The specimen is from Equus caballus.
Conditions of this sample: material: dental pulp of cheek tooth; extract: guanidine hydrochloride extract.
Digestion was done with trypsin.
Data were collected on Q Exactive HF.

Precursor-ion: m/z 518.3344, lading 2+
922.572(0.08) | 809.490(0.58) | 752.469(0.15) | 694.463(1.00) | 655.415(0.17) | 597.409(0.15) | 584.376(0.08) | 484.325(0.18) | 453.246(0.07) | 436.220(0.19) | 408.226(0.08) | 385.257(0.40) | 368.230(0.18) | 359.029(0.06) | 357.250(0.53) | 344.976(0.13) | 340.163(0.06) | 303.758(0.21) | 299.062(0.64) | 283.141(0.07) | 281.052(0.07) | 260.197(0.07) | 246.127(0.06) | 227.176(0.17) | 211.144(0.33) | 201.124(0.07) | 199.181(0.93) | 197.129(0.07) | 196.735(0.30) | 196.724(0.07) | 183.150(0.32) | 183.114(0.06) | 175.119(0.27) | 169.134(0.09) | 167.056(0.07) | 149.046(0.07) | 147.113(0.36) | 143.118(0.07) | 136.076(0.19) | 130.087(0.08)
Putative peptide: ILGPANLPLK, secure, 99%
PTMs: none
Formula: C49H86N12O12
Monoisotopic mass: 1034.6488 Da
Error: +5.2 ppm
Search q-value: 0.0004
Protein's organism: Equus caballus
Order taken from the database: N6-L7
Matched peaks: 130.087 -> y1-NH3 | 147.113 -> y1 | 199.181 -> a2 | 227.176 -> b2 | 260.197 -> y2 | 283.141 -> int(PAN) | 340.163 -> int(GPAN) | 357.250 -> y3 | 584.376 -> y5 | 655.415 -> y6 | 752.469 -> y7 | 809.490 -> y8 | 922.572 -> y9